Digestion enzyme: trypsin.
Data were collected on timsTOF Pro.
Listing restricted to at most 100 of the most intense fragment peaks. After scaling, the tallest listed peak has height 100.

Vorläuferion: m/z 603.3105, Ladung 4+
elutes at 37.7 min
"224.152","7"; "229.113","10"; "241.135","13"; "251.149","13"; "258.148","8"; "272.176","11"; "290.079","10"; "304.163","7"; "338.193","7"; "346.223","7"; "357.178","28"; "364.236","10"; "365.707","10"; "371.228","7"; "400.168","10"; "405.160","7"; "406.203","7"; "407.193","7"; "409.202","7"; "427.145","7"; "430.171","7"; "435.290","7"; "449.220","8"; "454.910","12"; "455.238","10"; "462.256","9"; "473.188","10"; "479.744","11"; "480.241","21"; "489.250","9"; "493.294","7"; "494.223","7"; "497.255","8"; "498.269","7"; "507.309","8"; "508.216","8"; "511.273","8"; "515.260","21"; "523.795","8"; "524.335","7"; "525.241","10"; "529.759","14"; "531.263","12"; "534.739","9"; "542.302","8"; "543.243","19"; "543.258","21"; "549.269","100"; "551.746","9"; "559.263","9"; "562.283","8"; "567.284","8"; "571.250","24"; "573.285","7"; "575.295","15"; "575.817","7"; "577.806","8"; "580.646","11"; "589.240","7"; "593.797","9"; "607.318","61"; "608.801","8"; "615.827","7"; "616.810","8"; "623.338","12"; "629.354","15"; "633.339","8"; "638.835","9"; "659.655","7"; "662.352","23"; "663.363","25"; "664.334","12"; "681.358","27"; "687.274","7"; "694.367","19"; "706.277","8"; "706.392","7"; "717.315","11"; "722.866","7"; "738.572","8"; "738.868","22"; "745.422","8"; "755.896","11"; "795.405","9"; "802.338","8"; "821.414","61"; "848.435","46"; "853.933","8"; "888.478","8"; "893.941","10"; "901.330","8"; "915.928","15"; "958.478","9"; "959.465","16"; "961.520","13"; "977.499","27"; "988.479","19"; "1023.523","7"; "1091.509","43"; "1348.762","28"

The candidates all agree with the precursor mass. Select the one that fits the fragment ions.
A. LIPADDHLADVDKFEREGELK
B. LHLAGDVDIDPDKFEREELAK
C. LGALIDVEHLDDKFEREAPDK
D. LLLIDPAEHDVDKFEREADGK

LHLAGDVDIDPDKFEREELAK, listed as B.

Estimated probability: 99%
Identified fragments: 745.422 = y6+; 511.273 = y8++; 681.358 = y11++; 738.868 = y12++; 795.405 = y13++; 988.479 = y17++; 251.149 = b2+; 364.236 = b3+; 607.318 = b6+; 304.163 = b6++; 706.392 = b7+; 821.414 = b8+; 893.941 = y15-NH3++; 346.223 = b3-H2O+
Likely also present: LDQWLC(cam)EKL (2+, m/z 602.80): 357.178 = b3+; 543.258 = b4+; 549.269 = y4+; 662.352 = y5+; 848.435 = y6+